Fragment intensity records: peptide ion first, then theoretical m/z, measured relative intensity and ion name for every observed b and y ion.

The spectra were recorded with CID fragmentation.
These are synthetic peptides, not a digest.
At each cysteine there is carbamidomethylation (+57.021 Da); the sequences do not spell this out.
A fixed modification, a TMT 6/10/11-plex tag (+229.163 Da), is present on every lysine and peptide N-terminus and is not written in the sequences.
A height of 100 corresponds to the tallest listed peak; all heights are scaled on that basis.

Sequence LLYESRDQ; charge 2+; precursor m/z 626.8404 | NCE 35
- 253.122 | 1.00 [y4++]
- 262.103 | 4.00 [y2+]
- 343.254 | 15.00 [b1+]
- 418.204 | 2.00 [y3+]
- 455.717 | 2.00 [y7++]
- 456.338 | 16.00 [b2+]
- 496.292 | 50.98 [b6++]
- 505.237 | 77.98 [y4+]
- 553.806 | 100.00 [b7++]
- 619.402 | 11.00 [b3+]
- 634.279 | 4.00 [y5+]
- 748.444 | 58.98 [b4+]
- 797.342 | 16.00 [y6+]
- 835.476 | 12.00 [b5+]
- 910.427 | 21.00 [y7+]

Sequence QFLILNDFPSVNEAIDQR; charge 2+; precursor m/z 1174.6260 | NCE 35
- 358.229 | 8.00 [b1+]
- 418.204 | 3.00 [y3+]
- 505.297 | 21.00 [b2+]
- 602.326 | 8.00 [y5+]
- 618.381 | 33.01 [b3+]
- 731.465 | 48.00 [b4+]
- 844.549 | 24.00 [b5+]
- 845.411 | 18.01 [y7+]
- 944.480 | 3.00 [y8+]
- 958.592 | 13.00 [b6+]
- 1031.512 | 5.00 [y9+]
- 1073.619 | 100.00 [b7+]
- 1128.564 | 41.99 [y10+]
- 1220.688 | 32.01 [b8+]
- 1275.633 | 85.01 [y11+]
- 1317.740 | 2.00 [b9+]
- 1390.660 | 12.00 [y12+]
- 1404.772 | 3.00 [b10+]
- 1503.841 | 6.00 [b11+]
- 1504.703 | 30.00 [y13+]
- 1617.884 | 38.99 [b12+]
- 1730.871 | 16.00 [y15+]
- 1746.926 | 7.00 [b13+]
- 1817.964 | 4.00 [b14+]
- 1843.955 | 7.00 [y16+]
- 1931.048 | 4.00 [b15+]
- 1991.023 | 9.00 [y17+]

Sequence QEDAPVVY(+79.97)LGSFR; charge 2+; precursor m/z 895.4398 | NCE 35
- 322.187 | 1.00 [y2+]
- 358.229 | 9.00 [b1+]
- 409.219 | 2.00 [y3+]
- 466.241 | 4.00 [y4+]
- 487.271 | 12.00 [b2+]
- 559.276 | 1.00 [y9++]
- 579.325 | 8.00 [y5+]
- 602.298 | 100.00 [b3+]
- 652.308 | 2.00 [y11++]
- 673.335 | 24.00 [b4+]
- 716.829 | 5.00 [y12++]
- 770.388 | 4.00 [b5+]
- 822.355 | 18.01 [y6+]
- 869.457 | 18.01 [b6+]
- 921.423 | 7.00 [y7+]
- 968.525 | 14.00 [b7+]
- 1020.491 | 6.00 [y8+]
- 1117.544 | 35.01 [y9+]
- 1188.581 | 79.00 [y10+]
- 1211.555 | 5.00 [b8+]
- 1303.608 | 9.00 [y11+]
- 1324.639 | 7.00 [b9+]
- 1381.660 | 4.00 [b10+]
- 1432.651 | 5.00 [y12+]
- 1615.761 | 5.00 [b12+]